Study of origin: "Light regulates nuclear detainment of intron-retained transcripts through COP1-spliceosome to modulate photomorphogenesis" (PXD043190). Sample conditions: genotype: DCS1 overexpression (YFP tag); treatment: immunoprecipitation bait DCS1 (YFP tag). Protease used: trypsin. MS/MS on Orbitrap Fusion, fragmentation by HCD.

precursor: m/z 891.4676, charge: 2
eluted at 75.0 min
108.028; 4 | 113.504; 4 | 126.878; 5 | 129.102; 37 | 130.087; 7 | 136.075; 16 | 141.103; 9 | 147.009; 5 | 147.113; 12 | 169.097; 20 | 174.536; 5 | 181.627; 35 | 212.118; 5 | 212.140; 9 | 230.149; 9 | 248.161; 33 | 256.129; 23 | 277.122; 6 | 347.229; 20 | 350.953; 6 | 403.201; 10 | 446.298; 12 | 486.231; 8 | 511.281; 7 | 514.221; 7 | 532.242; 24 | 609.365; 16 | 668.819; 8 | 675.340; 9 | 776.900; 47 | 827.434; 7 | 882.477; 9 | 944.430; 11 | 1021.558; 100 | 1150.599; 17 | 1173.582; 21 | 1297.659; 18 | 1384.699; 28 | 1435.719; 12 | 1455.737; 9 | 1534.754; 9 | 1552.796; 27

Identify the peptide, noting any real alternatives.
KTPASFEPSIDYVVTK, 0.99

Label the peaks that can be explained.
147.113: y1 +K | 248.161: y2 +T | 347.229: y3 +V | 446.298: y4 +V | 609.365: y5 +Y | 1021.558: y9 | 511.281: y9^2+ | 1150.599: y10 +E | 1297.659: y11 +F | 1384.699: y12 +S | 1455.737: y13 +A | 1552.796: y14 +P | 776.900: y14^2+ | 827.434: y15^2+ +T | 230.149: b2 +KT | 1173.582: b11 | 668.819: b12^2+ +Y | 1435.719: b13 +V | 129.102: y1-H2O | 130.087: y1-NH3 | 212.140: b2-H2O | 882.477: prec-H2O^2+ | 141.103: internal PA-CO | 169.097: internal PA | 256.129: internal PAS | 403.201: internal PASF | 532.242: internal PASFE | 675.340: internal PSIDYV | 136.075: immonium Y

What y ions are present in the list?
y1, y2, y3, y4, y5, y9, y10, y11, y12, y13, y14 and y15.

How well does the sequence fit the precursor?
theoretical_mz=891.4696; error=-2.3 ppm.

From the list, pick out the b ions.
b2, b11, b12 and b13.